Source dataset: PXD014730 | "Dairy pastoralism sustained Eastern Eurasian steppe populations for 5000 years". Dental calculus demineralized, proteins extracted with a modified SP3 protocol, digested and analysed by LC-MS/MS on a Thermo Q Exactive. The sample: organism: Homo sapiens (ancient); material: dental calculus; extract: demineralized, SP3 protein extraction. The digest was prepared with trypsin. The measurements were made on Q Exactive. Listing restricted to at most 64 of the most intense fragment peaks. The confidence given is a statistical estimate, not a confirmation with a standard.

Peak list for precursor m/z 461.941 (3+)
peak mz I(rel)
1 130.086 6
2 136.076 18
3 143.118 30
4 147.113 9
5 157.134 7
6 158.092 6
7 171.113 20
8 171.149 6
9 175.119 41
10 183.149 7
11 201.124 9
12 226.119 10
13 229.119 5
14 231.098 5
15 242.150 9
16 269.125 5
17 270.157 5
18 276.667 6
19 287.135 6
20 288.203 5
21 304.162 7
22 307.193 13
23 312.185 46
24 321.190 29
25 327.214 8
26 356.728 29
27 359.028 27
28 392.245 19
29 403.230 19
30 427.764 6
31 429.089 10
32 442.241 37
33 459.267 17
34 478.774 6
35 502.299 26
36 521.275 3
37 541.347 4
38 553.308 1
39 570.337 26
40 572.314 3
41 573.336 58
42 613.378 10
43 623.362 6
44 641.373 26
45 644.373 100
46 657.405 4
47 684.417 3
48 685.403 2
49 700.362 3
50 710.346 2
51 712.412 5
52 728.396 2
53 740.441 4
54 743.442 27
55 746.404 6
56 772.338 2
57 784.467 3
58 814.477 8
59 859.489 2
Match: RGIDKAVAAVVER, probability 0.99
Share of listed intensity explained: 69%
Bond coverage: 10 of 12
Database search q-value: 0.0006
Measured neutral mass: 1382.801 Da
Order not fixed by the main ion series: R1-I3
Marked peaks:
* 143.118 = int GI-CO
* 158.092 = y1-NH3
* 171.113 = int GI
* 175.119 = y1
* 201.124 = int ID-CO
* 229.119 = int ID
* 242.150 = int AVA
* 276.667 = b5-H2O²⁺
* 287.135 = y2-NH3
* 304.162 = y2
* 312.185 = b6-H2O²⁺
* 321.190 = b6²⁺
* 327.214 = b3
* 403.230 = y3
* 442.241 = b4
* 502.299 = y4
* 553.308 = b5-NH3
* 570.337 = b5
* 573.336 = y5
* 613.378 = a6
* 623.362 = b6-H2O
* 641.373 = b6
* 644.373 = y6
* 740.441 = b7
* 743.442 = y7
* 814.477 = y8